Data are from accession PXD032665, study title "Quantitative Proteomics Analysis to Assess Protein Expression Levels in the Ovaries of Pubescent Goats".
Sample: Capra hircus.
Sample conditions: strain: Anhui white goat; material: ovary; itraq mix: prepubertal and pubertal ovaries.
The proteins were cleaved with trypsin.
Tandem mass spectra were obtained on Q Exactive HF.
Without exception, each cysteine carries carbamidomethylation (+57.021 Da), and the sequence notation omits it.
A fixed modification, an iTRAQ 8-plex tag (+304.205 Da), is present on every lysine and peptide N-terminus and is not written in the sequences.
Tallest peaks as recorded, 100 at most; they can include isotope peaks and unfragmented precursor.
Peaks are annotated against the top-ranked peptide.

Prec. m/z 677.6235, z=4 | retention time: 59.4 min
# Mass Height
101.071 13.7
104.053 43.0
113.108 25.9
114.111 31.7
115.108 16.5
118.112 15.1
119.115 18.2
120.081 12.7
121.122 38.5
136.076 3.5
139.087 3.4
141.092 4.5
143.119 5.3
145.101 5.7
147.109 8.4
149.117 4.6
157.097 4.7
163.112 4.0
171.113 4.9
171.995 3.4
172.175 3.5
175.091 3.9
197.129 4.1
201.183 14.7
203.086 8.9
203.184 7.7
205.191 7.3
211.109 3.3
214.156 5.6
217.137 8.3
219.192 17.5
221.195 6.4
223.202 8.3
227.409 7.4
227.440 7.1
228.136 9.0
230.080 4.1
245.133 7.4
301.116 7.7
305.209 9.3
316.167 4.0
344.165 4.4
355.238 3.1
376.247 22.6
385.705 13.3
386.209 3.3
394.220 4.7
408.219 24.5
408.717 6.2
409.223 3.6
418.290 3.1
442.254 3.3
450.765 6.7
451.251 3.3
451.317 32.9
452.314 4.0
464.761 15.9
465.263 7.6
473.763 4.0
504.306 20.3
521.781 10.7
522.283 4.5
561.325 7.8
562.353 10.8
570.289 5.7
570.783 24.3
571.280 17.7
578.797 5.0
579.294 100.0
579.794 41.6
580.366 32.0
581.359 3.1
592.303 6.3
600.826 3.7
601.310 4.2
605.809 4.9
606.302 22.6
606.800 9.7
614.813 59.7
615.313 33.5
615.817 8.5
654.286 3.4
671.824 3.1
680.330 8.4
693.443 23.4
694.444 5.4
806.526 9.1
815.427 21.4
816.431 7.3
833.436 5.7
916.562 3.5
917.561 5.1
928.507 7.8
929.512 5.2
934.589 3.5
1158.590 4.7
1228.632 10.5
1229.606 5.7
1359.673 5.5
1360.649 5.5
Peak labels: y1 451.317; y2 580.366; y3 693.443; y4 806.526; y5 934.589; b1 376.247; b2 504.306; b3 561.325; b6 815.427; b7 928.507; b10 1228.632; b11 1359.673; y2-H2O 562.353; y5-H2O 916.562; y5-NH3 917.561; int. NDA 301.116; int. AML 316.167; imm(Q) 101.071; imm(M) 104.053; tag ion 305.209; reporter ion 113.108; reporter ion 114.111; reporter ion 115.108; reporter ion 118.112; reporter ion 119.115; reporter ion 121.122; y3 iso1 694.444; b6 iso1 816.431; b7 iso1 929.512
Peptide call: AQGGT(-18.01)NINDAMLMAVQLLEK
Certainty: 85%
Close rivals: something else 15%
Modifications: dehydration on T5
Elemental formula: C103[13C]14H199N31[15N]2O35S2
Monoisotopic mass: 2706.4658 Da
Share of listed intensity explained: 39%